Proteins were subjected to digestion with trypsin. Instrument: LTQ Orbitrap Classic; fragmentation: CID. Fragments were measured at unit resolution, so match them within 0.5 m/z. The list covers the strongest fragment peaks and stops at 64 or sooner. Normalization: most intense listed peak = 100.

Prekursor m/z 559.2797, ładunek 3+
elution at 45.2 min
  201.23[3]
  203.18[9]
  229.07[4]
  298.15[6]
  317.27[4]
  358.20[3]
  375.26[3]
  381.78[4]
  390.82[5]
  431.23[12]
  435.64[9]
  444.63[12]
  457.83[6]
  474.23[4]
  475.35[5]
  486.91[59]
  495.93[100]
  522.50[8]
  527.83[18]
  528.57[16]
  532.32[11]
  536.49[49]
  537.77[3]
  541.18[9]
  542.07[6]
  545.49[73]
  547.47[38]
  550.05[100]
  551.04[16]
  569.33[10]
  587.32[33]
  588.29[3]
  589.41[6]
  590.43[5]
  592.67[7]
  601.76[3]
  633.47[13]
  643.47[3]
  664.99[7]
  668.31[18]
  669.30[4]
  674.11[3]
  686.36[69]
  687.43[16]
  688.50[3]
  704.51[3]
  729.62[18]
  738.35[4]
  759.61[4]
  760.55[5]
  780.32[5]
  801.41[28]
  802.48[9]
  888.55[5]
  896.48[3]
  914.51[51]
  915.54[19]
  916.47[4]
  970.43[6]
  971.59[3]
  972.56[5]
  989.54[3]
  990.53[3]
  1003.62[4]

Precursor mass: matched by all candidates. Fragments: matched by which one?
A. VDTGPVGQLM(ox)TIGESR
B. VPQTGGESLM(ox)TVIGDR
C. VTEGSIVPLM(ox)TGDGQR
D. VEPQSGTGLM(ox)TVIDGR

Option C. The b and y ions that match come to 2 for A, 1 for B, 17 for C and 2 for D.

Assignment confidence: high
Annotated peaks:
y9^2	495.93
y10^2	545.49
b7	686.36
y9-H2O^2	486.91
y10-H2O^2	536.49
b6	587.32
b7-H2O	668.31
y14-H2O^2	729.62
y6	633.47
y5	532.32
b6-H2O	569.33
b10^2	522.50
y4	475.35
y7	780.32
b5	474.23
y14^2	738.35
b7-H2O M+1	669.30
b6 M+1	588.29
y9	990.53
b2	201.23
y13^2	674.11
b9	896.48